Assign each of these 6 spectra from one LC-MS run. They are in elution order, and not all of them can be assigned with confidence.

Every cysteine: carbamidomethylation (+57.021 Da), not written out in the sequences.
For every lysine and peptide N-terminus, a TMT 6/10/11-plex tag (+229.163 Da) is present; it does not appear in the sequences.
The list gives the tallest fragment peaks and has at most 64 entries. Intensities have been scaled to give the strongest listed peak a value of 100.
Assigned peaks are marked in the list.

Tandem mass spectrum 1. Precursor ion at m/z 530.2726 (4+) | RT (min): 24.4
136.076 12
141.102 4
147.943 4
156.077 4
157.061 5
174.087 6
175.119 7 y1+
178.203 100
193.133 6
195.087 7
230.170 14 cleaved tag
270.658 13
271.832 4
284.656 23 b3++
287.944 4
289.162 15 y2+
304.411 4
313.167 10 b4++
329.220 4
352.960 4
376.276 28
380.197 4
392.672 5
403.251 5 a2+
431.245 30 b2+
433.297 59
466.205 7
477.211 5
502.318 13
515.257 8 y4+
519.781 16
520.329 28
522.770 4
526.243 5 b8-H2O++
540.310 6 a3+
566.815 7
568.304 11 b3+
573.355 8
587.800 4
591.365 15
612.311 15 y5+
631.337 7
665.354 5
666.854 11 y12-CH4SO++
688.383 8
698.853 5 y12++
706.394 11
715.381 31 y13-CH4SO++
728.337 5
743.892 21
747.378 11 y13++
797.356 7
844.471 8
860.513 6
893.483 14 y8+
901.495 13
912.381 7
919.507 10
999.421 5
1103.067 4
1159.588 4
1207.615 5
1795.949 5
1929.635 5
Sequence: SNHGPAEM[Oxidation]RPALPPENR
Conf.: probable
Runners-up: -
PTMs: oxidation on M8; Calculated monoisotopic mass: 2117.0639 Da

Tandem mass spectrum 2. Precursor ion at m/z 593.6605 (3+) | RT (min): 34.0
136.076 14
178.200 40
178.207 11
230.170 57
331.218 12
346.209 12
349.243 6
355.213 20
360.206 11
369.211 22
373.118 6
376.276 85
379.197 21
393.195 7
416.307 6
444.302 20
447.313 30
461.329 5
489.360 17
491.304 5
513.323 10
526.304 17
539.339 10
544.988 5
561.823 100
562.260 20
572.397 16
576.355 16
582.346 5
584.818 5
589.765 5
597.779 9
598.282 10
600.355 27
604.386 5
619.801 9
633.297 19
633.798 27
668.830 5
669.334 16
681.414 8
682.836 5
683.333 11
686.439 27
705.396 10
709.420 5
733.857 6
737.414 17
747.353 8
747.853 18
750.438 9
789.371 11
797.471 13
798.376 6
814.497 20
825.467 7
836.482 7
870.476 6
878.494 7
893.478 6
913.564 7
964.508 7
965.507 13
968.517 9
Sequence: unassigned

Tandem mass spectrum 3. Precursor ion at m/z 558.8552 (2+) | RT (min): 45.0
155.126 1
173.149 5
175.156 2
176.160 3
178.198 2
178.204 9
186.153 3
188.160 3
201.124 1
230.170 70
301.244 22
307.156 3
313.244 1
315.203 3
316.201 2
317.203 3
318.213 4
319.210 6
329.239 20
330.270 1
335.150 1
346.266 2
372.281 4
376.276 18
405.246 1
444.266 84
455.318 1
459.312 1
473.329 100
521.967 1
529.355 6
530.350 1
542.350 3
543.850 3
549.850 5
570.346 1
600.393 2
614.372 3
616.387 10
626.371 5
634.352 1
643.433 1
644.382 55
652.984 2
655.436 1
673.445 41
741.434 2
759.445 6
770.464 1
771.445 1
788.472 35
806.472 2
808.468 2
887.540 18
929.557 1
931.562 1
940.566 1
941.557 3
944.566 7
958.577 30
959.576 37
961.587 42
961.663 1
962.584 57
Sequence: not identified

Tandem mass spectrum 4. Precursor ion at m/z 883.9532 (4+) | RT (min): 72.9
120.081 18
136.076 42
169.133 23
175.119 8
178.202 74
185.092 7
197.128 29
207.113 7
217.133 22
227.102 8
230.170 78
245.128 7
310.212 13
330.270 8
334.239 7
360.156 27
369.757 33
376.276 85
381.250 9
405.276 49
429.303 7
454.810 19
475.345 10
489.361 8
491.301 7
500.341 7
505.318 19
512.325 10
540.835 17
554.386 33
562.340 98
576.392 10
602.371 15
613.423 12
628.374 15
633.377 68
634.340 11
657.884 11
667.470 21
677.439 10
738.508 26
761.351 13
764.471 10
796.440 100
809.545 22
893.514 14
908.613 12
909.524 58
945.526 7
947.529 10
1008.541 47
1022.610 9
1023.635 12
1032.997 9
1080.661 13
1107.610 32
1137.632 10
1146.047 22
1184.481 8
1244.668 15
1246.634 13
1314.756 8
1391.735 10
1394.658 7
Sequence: unidentified

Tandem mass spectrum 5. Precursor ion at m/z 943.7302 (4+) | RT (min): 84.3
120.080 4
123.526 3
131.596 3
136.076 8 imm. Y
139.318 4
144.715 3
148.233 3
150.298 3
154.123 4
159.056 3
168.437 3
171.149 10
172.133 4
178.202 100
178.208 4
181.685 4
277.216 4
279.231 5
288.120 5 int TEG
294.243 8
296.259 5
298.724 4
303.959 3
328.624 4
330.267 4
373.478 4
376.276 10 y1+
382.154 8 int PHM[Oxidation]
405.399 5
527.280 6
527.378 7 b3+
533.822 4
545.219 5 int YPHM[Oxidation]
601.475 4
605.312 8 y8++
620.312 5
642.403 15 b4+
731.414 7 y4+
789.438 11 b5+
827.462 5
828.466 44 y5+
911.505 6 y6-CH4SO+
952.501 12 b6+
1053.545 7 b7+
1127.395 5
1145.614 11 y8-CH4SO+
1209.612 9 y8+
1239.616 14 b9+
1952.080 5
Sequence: AIIDM[Oxidation]YTEGVADLEIMILYYPHM[Oxidation]PPEEK
Conf.: probable
Runners-up: -
PTMs: oxidation on M5 and oxidation on M23; Calculated monoisotopic mass: 3770.8903 Da

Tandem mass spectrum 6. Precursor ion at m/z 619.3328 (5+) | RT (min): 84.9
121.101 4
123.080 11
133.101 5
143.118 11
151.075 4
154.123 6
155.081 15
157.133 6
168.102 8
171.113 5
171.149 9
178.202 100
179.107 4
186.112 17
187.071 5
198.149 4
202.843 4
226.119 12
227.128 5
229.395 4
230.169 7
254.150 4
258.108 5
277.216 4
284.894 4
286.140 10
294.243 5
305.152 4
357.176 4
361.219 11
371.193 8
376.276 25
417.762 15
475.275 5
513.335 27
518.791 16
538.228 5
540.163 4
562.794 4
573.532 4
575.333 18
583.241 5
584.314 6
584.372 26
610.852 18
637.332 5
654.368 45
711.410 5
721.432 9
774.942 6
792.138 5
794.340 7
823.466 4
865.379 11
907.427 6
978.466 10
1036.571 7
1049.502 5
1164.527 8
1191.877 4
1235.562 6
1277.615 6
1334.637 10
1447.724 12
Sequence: not identified

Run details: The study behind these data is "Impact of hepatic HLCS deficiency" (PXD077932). The sample material stems from Mus musculus. Conditions of this sample: run type: fraction series; material: liver; genotype: Hlcs floxed; time: 24 h fasted; tmt mix: eGFP-injected control and iCre-injected Hlcs liver knockout; fraction: 6. Protease used: trypsin. The spectra come from Orbitrap Fusion Lumos, and fragmentation was by HCD.